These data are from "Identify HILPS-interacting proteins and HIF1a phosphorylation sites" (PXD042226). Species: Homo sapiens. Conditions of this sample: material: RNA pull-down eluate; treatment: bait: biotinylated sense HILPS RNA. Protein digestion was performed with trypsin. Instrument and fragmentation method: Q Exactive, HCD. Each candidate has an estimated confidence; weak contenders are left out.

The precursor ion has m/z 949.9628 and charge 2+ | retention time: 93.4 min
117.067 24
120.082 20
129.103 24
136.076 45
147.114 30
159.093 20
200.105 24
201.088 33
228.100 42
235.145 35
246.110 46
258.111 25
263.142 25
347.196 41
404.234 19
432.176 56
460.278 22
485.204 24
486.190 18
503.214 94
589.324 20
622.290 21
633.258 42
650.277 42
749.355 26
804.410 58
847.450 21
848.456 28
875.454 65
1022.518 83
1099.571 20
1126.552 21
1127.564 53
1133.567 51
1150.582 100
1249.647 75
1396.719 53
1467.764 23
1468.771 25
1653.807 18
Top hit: STGE(cam)AFVQFASQEIAEK
Confidence in the match: 65%
Runners-up: (cam)-STGEAFVQFASQEIAEK (5%)
Too few site-determining ions to place the modification firmly.
Observed mass: 1897.911 Da
Ion assignments for the leading candidate:
120.082,imm F
129.103,y1-H2O+
147.114,y1+
201.088,internal-AE
228.100,b3-H2O+
246.110,b3+
258.111,internal-E(cam)A
347.196,y3+
432.176,b4+
460.278,y4+
485.204,b5-H2O+
503.214,b5+
589.324,y5+
622.290,a6+
650.277,b6+
749.355,b7+
804.410,y7+
875.454,y8+
1022.518,y9+
1133.567,y10-NH3+
1150.582,y10+
1249.647,y11+
1396.719,y12+
1467.764,y13+
1468.771,y13+ iso1
1653.807,y14+